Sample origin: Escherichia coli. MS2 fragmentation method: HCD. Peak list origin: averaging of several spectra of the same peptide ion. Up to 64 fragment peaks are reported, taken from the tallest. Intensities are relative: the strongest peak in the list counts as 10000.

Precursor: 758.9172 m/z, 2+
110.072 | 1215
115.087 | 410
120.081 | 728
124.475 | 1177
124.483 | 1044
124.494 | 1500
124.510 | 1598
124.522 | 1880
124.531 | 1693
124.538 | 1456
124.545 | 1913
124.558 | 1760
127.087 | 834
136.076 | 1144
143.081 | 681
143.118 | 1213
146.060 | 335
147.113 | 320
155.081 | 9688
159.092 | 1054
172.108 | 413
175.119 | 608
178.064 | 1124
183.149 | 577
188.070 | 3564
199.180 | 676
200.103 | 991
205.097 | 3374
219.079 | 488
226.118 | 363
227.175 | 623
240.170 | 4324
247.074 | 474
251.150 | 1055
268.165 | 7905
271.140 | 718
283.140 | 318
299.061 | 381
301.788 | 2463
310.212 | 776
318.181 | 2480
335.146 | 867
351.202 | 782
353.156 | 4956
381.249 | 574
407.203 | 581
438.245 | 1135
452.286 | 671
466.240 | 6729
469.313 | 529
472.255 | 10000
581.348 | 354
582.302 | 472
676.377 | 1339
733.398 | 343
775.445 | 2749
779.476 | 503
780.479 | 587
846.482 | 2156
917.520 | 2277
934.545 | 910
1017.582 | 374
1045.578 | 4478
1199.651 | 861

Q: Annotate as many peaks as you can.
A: y1 at 205.097 | y2 at 318.181 | y4 at 472.255 | b3 at 353.156 | b4 at 466.240 | b6 at 676.377 | b7 at 775.445 | b8 at 846.482 | b9 at 917.520 | b10 at 1045.578 | b12 at 1199.651 | b3-H2O at 335.146 | a4 at 438.245 | a10 at 1017.582 | internal AA-CO at 115.087 | internal PG-CO at 127.087 | internal AA at 143.081 | internal PG at 155.081 | internal AQ-CO at 172.108 | internal AQ at 200.103 | internal QP at 226.118 | internal HL at 251.150 | internal PGI at 268.165 | internal AAQ at 271.140 | internal QPG at 283.140 | internal PLV at 310.212 | internal PLVA at 381.249 | internal PLVAA at 452.286 | immonium H at 110.072 | immonium W at 159.092

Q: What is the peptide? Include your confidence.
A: SQHLPLVAAQPGIW - near certain

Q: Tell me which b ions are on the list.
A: b3, b4, b6, b7, b8, b9, b10 and b12.

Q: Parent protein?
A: Enterobactin synthase component F (entF, P11454), residues 2 to 15.

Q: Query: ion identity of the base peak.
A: At m/z 472.255 the ion is y4, which denotes the last 4 residues (PGIW), charge 1+.

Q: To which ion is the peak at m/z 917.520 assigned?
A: Assignment for m/z 917.520: b9, i.e. the first 9 residues (SQHLPLVAA), charge 1+.